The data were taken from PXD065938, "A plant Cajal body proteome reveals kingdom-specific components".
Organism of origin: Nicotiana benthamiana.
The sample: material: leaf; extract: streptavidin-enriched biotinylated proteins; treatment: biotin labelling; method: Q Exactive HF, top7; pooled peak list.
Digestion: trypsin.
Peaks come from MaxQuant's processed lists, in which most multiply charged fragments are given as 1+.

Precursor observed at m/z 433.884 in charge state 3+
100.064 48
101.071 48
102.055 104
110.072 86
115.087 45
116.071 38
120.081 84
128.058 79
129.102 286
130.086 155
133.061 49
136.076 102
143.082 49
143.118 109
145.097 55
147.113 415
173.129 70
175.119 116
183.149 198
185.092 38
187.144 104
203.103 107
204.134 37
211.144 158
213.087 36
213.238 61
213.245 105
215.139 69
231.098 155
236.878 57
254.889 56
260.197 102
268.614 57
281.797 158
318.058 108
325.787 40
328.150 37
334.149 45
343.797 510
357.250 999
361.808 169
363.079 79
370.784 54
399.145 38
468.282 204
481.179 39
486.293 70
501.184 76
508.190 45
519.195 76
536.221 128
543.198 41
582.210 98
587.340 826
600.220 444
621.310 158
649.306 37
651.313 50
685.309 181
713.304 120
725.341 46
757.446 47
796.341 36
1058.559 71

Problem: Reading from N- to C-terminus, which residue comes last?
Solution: That is lysine (K).

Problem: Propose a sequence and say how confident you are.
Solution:
* M[Oxidation]NHGSGITEPIK | 0.99

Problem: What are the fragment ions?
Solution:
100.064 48 n/a
101.071 48 n/a
102.055 104 immonium E
110.072 86 immonium H
115.087 45 n/a
116.071 38 n/a
120.081 84 n/a
128.058 79 n/a
129.102 286 y1-H2O
130.086 155 y1-NH3
133.061 49 n/a
136.076 102 n/a
143.082 49 n/a
143.118 109 n/a
145.097 55 n/a
147.113 415 y1
173.129 70 n/a
175.119 116 n/a
183.149 198 int PI-CO
185.092 38 n/a
187.144 104 int IT-CO
203.103 107 int TE-CO
204.134 37 n/a
211.144 158 int PI
213.087 36 int TE-H2O
213.238 61 n/a
213.245 105 n/a
215.139 69 int IT
231.098 155 int TE
236.878 57 n/a
254.889 56 n/a
260.197 102 y2
268.614 57 n/a
281.797 158 n/a
318.058 108 n/a
325.787 40 n/a
328.150 37 int TEP
334.149 45 n/a
343.797 510 n/a
357.250 999 y3
361.808 169 n/a
363.079 79 n/a
370.784 54 n/a
399.145 38 b3
468.282 204 y4-H2O
481.179 39 n/a
486.293 70 y4
501.184 76 n/a
508.190 45 n/a
519.195 76 n/a
536.221 128 b6-CH4SO
543.198 41 b5
582.210 98 b6-H2O
587.340 826 y5
600.220 444 b6
621.310 158 n/a
649.306 37 b7-CH4SO
651.313 50 n/a
685.309 181 a7
713.304 120 b7
725.341 46 n/a
757.446 47 y7
796.341 36 b8-H2O
1058.559 71 n/a

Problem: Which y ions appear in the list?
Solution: y1, y2, y3, y4, y5 and y7.